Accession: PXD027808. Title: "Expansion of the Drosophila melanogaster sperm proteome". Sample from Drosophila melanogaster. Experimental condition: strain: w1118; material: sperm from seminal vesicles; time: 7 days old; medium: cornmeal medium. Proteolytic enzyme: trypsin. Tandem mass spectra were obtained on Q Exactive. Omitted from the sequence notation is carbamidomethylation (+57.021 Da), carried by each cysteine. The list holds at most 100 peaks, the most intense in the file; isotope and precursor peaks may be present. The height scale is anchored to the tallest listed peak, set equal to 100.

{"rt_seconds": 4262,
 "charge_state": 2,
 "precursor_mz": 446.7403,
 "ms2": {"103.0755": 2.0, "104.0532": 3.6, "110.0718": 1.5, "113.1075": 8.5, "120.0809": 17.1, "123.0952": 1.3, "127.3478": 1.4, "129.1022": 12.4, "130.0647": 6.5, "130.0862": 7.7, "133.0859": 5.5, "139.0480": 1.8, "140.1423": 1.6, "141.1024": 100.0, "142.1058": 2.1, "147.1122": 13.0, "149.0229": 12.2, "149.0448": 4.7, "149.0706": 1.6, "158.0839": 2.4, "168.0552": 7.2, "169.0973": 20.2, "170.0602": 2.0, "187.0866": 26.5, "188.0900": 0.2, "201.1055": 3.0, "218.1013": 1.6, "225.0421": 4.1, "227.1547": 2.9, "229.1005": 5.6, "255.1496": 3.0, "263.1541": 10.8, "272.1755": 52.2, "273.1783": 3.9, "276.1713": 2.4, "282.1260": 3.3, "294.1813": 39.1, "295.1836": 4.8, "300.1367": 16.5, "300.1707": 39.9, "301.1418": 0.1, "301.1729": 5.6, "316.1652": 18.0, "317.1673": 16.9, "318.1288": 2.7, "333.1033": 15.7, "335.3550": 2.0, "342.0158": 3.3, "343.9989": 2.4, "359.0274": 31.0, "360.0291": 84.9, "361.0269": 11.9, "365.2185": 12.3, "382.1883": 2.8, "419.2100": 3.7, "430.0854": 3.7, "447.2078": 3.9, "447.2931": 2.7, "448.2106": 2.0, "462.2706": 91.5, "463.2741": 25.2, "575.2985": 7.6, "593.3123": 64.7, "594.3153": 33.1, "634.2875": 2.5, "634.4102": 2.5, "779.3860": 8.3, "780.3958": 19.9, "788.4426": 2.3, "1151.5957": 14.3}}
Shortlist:
1) LWMPAFK: 99%
Modified residues: none
Theoretical neutral mass: 891.4677 Da
Precursor mass error: -1.8 ppm
Share of listed intensity explained: 64%
Backbone bonds with an ion: 6 of 6
From protein: Male fertility factor kl5 (kl-5, Q5LJN5)
Location: 3477-3483
Protein's organism: Drosophila melanogaster
Observed mass: 891.466 Da
Order not shown by the fragments: none
Identified fragments: {"104.0532": "M immonium", "120.0809": "F immonium", "129.1022": "y1-18", "130.0862": "y1-17", "141.1024": "int(PA-28)", "142.1058": "int(PA-28) isotope", "147.1122": "y1", "169.0973": "int(PA)", "201.1055": "int(MP-28)", "229.1005": "int(MP)", "272.1755": "a2", "273.1783": "a2 isotope", "276.1713": "y2-18", "294.1813": "y2", "295.1836": "y2 isotope", "300.1367": "int(MPA)", "300.1707": "b2", "301.1418": "int(MPA) isotope", "301.1729": "b2 isotope", "316.1652": "int(PAF)", "318.1288": "int(WM)", "365.2185": "y3", "447.2078": "int(MPAF)", "448.2106": "int(MPAF) isotope", "462.2706": "y4", "463.2741": "y4 isotope", "593.3123": "y5", "594.3153": "y5 isotope", "779.3860": "y6"}